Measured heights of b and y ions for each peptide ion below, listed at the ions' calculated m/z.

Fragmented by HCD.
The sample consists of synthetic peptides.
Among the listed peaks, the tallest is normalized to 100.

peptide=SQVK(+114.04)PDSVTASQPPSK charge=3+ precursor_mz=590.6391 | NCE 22
* 147.1128 1 y1
* 216.0979 54 b2
* 315.1663 18 b3
* 331.1976 2 y3
* 357.6927 2 y7 2+
* 385.1956 2 b6 2+
* 408.2165 29 y8 2+
* 428.2504 47 y4
* 428.7116 6 b7 2+
* 457.7507 3 y9 2+
* 478.2458 21 b8 2+
* 528.7697 22 b9 2+
* 556.3090 10 y5
* 557.3042 25 b4
* 564.2882 12 b10 2+
* 607.3066 33 y12 2+
* 607.8042 20 b11 2+
* 643.3409 69 y6
* 671.8335 7 b12 2+
* 714.3781 59 y7
* 728.3755 42 y13 2+
* 768.8863 8 b14 2+
* 769.3839 8 b6
* 777.9097 60 y14 2+
* 815.4258 100 y8
* 856.4159 12 b7
* 914.4942 2 y9
* 955.4843 29 b8
* 1001.5262 3 y10
* 1056.5320 3 b9
* 1127.5691 3 b10
* 1213.6060 12 y12
* 1214.6012 7 b11

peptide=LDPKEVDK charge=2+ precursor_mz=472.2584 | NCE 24
* 147.1128 3 y1
* 229.1183 15 b2
* 358.2029 100 y6 2+
* 415.7163 5 y7 2+
* 490.2508 2 y4
* 618.3457 1 y5
* 715.3985 28 y6
* 797.4039 2 b7
* 830.4254 2 y7

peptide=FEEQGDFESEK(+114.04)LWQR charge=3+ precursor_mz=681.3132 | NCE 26
* 175.1190 29 y1
* 277.1183 81 b2
* 303.1775 21 y2
* 406.1609 20 b3
* 422.7430 7 y5 2+
* 487.2643 9 y6 2+
* 489.2568 59 y3
* 530.7803 19 y7 2+
* 602.3409 43 y4
* 668.8359 13 y9 2+
* 706.2679 10 b6
* 754.8600 46 y11 2+
* 818.8893 24 y12 2+
* 844.4788 22 y5
* 883.4106 100 y13 2+
* 947.9319 24 y14 2+
* 973.5214 18 y6
* 1060.5535 38 y7
* 1189.5961 10 y8

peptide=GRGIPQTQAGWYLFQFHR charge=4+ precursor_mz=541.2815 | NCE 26
* 175.1190 13 y1
* 241.1477 26 b5 2+
* 305.1770 21 b6 2+
* 312.1779 8 y2
* 355.7008 20 b7 2+
* 367.6903 6 y5 2+
* 384.2354 67 b4
* 419.7301 16 b8 2+
* 424.2323 9 y6 2+
* 455.2487 11 b9 2+
* 459.2463 19 y3
* 505.7640 18 y7 2+
* 518.5931 5 y12 3+
* 587.3049 26 y4
* 593.6302 17 y14 3+
* 598.8036 8 y8 2+
* 609.3467 36 b6
* 627.3143 66 y9 2+
* 650.3321 8 y16 3+
* 662.8329 100 y10 2+
* 663.3357 58 b17 3+
* 710.3944 19 b7
* 726.8622 27 y11 2+
* 734.3733 39 y5
* 777.3860 49 y12 2+
* 847.4573 19 y6
* 1010.5207 17 y7
* 1253.6215 7 y9

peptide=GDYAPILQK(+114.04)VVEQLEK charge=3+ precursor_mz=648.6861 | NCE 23
* 173.0557 3 b2
* 336.1190 17 b3
* 407.1561 14 b4
* 543.8113 2 y8 2+
* 550.7904 1 b9 2+
* 600.3246 1 b10 2+
* 607.8406 2 y9 2+
* 646.3406 3 y5
* 664.3826 4 y10 2+
* 720.9247 1 y11 2+
* 745.4091 5 y6
* 769.4510 100 y12 2+
* 804.9696 22 y13 2+
* 844.4775 2 y7
* 886.5013 13 y14 2+